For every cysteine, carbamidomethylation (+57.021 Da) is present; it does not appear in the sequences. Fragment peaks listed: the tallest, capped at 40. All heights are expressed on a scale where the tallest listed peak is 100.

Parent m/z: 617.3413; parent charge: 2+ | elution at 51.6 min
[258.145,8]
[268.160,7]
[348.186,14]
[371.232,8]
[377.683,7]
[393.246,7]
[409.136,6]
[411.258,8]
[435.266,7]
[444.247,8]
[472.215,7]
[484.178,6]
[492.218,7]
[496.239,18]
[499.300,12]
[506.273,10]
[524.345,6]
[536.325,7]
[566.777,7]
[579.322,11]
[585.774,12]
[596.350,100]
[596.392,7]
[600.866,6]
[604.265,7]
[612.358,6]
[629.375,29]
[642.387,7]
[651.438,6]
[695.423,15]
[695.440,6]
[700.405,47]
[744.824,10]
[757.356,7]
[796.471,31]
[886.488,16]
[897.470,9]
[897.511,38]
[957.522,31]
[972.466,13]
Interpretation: LYAWAVQNIR, probability 90%
Calculated mass: 1232.6666 Da; Mass error: +1.2 ppm; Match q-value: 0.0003; Residues the ladder does not order: L1-Y2, V6-R10
Peak assignments:
348.186 → b3
492.218 → internal-YAWA
629.375 → y5
700.405 → y6
886.488 → y7
957.522 → y8

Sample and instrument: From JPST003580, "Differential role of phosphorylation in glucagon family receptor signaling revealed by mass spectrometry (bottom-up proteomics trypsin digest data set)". organism=Homo sapiens. The sample: strain: FreeStyle 293-F; material: cells; treatment: biotinylated GCGR agonist; dose: 1 µM; time: 10 min. Digestion of the proteins employed trypsin.